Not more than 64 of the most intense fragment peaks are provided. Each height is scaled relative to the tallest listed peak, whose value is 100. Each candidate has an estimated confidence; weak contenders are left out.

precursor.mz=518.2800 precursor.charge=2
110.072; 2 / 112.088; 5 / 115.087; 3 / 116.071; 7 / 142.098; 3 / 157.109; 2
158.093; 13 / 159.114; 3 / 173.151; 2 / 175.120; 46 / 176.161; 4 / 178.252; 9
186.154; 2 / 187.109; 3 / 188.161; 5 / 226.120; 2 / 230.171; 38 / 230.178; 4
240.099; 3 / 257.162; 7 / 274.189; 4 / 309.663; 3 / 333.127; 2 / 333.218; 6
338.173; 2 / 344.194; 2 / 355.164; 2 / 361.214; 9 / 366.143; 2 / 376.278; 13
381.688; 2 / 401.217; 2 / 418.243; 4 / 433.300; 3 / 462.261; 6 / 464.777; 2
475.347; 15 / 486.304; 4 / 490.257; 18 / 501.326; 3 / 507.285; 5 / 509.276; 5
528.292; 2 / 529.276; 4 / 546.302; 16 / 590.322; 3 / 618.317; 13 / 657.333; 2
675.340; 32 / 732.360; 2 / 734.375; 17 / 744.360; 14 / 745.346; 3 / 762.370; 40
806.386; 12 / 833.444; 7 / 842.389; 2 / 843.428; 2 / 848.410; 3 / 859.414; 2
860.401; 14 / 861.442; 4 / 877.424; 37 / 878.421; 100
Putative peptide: [TMT6plex]-MEQGSVR
Confidence: confident, 99%
Calculated mass: 1034.5382 Da
Mass error: +7.0 ppm
Matched intensity: 55%
Backbone bonds with an ion: 6 of 6
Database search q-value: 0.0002
Protein: Aspartyl/glutamyl-tRNA(Asn/Gln) amidotransferase subunit B (gatB, B8FP47)
Protein positions: 194-200
Peak labels: {"immonium R-17": 112.088, "y1-18": 157.109, "y1-17": 158.093, "internal-SV-28": 159.114, "y1": 175.120, "internal-SV": 187.109, "whole tag": 230.171, "y2-17": 257.162, "y2": 274.189, "a1": 333.218, "y6^2": 338.173, "y3-17": 344.194, "b1": 361.214, "y4-17": 401.217, "y4": 418.243, "a2": 462.261, "b2": 490.257, "p-18^2": 509.276, "y5-18": 528.292, "y5-17": 529.276, "y5": 546.302, "a3": 590.322, "b3": 618.317, "b4-18": 657.333, "b4": 675.340, "a5": 734.375, "b5-18": 744.360, "b5-17": 745.346, "b5": 762.370, "a6": 833.444, "b6-18": 843.428, "b6": 861.442}

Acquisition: The sample analysed here came from Desulfitobacterium hafniense DCB-2. Experimental condition: strain: DCB-2; material: cells; extract: OFF-Gel peptide fraction; fraction: 07. The enzyme used for digestion was trypsin. Instrument: Orbitrap Fusion Lumos (fragmentation by HCD).